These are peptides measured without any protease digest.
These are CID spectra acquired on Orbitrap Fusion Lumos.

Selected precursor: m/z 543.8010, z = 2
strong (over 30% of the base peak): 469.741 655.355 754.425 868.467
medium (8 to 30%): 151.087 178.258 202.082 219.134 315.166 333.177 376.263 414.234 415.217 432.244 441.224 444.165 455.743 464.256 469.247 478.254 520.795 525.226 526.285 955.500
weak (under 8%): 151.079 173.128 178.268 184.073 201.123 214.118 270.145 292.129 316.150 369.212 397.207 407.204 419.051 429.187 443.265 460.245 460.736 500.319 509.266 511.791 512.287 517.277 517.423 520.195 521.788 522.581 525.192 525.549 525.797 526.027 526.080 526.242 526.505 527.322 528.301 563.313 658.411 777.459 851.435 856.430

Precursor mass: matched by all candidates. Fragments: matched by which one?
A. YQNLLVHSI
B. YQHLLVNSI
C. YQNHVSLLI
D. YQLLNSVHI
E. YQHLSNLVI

Chosen: B (YQHLLVNSI).

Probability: 99%
Matched peaks: 219.134 = y2 +SI | 333.177 = y3 +N | 432.244 = y4 +V | 658.411 = y6 +LL | 292.129 = b2 +YQ | 429.187 = b3 +H | 655.355 = b5 +LL | 754.425 = b6 +V | 868.467 = b7 +N | 955.500 = b8 +S | 478.254 = b8++ | 201.123 = y2-H2O | 315.166 = y3-H2O | 316.150 = y3-NH3 | 414.234 = y4-H2O | 415.217 = y4-NH3 | 527.322 = y5-H2O | 528.301 = y5-NH3 | 777.459 = y7-H2O | 851.435 = b7-NH3 | 469.247 = b8-H2O++ | 469.741 = b8-NH3++ | 184.073 = internal NS-H2O | 202.082 = internal NS | 214.118 = internal VN